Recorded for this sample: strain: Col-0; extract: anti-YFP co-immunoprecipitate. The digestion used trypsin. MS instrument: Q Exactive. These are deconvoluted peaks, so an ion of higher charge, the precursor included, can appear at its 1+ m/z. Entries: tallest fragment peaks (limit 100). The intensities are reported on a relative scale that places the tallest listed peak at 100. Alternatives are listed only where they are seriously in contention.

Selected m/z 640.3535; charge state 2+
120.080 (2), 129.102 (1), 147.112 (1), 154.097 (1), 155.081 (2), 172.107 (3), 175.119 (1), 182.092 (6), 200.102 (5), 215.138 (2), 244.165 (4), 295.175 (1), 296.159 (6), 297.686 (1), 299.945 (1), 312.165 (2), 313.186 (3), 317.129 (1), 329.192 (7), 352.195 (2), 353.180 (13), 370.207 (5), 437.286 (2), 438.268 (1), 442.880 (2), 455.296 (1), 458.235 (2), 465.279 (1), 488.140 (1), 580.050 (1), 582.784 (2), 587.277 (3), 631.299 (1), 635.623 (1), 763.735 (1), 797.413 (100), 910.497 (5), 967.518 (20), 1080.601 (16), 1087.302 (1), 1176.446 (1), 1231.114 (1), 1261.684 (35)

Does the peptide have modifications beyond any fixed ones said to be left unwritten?
No, none.

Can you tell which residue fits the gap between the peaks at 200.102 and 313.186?
The gap comes to 113.084. The residue that fits is leucine or isoleucine (L/I), residue mass 113.084.

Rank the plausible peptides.
QALGLPLEEPGR, probability 0.99

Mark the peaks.
175.119	y1+
329.192	y3+
458.235	y4+
587.277	y5+
797.413	y7+
910.497	y8+
967.518	y9+
1080.601	y10+
200.102	b2+
313.186	b3+
370.207	b4+
312.165	y3-NH3+
182.092	b2-H2O+
295.175	b3-H2O+
296.159	b3-NH3+
352.195	b4-H2O+
353.180	b4-NH3+
465.279	b5-H2O+
172.107	a2+
155.081	internal PG

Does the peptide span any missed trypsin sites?
Missed cleavages: none.

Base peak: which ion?
The ion at m/z 797.413 is y7+, corresponding to the last 7 residues (PLEEPGR), charge 1+.

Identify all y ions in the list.
y1, y3, y4, y5, y7, y8, y9 and y10.

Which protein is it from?
Protein PLASTID TRANSCRIPTIONALLY ACTIVE 10 (PTAC10, F4JF21), residues 532 to 543; the same sequence is also encoded elsewhere (other genes: 1).